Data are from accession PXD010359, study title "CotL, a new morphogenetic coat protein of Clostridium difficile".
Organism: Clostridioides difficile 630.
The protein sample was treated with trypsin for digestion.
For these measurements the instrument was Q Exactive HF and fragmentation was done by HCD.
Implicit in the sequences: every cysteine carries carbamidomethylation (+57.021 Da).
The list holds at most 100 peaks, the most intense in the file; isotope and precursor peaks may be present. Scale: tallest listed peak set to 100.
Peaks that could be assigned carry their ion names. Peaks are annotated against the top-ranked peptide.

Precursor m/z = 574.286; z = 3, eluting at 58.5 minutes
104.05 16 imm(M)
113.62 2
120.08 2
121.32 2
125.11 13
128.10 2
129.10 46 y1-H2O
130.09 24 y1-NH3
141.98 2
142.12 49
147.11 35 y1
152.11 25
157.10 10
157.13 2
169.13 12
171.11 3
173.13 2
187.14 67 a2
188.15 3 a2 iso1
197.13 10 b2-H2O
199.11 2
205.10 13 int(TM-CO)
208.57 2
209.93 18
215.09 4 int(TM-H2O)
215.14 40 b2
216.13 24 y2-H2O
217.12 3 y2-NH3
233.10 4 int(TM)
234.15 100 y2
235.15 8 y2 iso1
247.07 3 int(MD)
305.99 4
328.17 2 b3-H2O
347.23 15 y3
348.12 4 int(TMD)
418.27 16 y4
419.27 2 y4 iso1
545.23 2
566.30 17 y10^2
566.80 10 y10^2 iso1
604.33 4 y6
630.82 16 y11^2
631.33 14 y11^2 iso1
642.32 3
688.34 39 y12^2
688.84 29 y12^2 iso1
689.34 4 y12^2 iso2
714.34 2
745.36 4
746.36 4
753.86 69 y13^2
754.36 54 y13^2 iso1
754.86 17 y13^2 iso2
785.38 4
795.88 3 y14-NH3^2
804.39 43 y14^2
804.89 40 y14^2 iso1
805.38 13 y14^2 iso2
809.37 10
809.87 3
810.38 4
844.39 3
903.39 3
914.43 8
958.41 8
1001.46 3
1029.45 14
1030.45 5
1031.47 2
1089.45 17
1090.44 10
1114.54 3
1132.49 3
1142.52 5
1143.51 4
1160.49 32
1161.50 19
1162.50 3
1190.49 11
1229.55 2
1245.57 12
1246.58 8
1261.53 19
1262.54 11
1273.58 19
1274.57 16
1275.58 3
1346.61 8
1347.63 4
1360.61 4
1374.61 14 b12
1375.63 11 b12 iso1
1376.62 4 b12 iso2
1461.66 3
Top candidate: LTMDEIREEGEAISK [near certain]
Modifications: none | Calculated monoisotopic mass: 1719.8349 Da | Explained intensity: 65% | Cleavages seen: 10 of 14 | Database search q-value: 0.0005 | Measured neutral mass: 1719.836 Da | Residues whose order the peaks leave open: I6-E9, G10-E11